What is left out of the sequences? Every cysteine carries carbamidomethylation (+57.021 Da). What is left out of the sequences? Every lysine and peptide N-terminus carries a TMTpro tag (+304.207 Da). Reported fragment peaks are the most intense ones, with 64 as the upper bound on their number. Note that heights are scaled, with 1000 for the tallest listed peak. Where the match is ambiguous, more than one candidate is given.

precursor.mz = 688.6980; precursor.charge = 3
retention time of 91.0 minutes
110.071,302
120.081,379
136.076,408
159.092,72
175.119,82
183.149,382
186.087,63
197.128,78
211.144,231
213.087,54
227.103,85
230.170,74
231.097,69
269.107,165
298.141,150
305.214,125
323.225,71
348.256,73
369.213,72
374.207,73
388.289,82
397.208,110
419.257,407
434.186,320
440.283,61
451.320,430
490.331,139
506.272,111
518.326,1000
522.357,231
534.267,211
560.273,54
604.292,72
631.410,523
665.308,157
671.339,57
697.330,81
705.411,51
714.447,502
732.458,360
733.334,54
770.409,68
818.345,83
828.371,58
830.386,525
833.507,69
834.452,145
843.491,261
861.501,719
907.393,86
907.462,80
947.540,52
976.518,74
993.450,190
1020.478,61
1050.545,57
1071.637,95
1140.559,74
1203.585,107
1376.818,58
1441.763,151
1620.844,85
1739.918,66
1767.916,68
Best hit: NVITEPIYPEAVHMF
Chance of being right: 99%
Elemental formula: C90[13C]7H147N19[15N]2O26S | Neutral mass: 2063.072 Da | Peptide ends: one end was not made by the enzyme | Order not shown by the fragments: P6-I7, A11-V12, H13-F15
Fragment matches: 434.186: y(3), 604.292: y(5), 733.334: y(6), 830.386: y(7), 993.450: y(8), 1203.585: y(10), 419.257: b(1), 518.326: b(2), 631.410: b(3), 732.458: b(4), 861.501: b(5), 1071.637: b(7), 714.447: b(4)-H2O, 843.491: b(5)-H2O, 490.331: a(2), 833.507: a(5), 183.149: internal PI-CO, 211.144: internal PI, 213.087: internal TE-H2O, 227.103: internal EP, 231.097: internal TE, 269.107: internal HM, 298.141: internal PEA, 374.207: internal PIY, 397.208: internal PEAV, 534.267: internal PEAVH, 665.308: internal PEAVHM, 671.339: internal PIYPEA, 110.071: imm H, 120.081: imm F, 136.076: imm Y, 305.214: cleaved tag

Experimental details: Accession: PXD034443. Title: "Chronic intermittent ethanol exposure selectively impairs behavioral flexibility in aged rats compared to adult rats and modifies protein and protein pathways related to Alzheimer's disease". Organism: Rattus norvegicus. enzyme=trypsin. Run on Q Exactive HF.